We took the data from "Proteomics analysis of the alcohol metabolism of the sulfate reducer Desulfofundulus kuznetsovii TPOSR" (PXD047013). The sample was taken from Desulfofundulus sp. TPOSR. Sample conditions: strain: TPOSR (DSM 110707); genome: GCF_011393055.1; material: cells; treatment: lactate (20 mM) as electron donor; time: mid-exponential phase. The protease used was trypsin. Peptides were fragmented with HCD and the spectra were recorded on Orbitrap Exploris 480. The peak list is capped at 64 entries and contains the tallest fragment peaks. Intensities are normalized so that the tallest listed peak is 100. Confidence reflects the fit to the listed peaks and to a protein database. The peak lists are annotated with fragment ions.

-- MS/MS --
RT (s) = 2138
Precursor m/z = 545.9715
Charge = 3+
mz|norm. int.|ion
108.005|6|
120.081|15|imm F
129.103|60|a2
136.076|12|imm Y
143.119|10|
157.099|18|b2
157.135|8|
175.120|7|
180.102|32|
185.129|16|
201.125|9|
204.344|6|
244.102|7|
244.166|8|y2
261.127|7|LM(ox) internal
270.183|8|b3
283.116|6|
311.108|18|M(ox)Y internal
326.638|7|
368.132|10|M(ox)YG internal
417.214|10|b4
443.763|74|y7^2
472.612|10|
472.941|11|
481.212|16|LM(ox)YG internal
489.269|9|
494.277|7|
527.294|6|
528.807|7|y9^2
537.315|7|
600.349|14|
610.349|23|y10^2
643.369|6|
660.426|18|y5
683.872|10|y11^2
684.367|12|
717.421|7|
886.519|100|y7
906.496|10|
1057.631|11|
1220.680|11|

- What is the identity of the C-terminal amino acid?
  Lysine, written K.

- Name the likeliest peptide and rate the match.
  1. GVLM(ox)YGIPEFRLPK	99%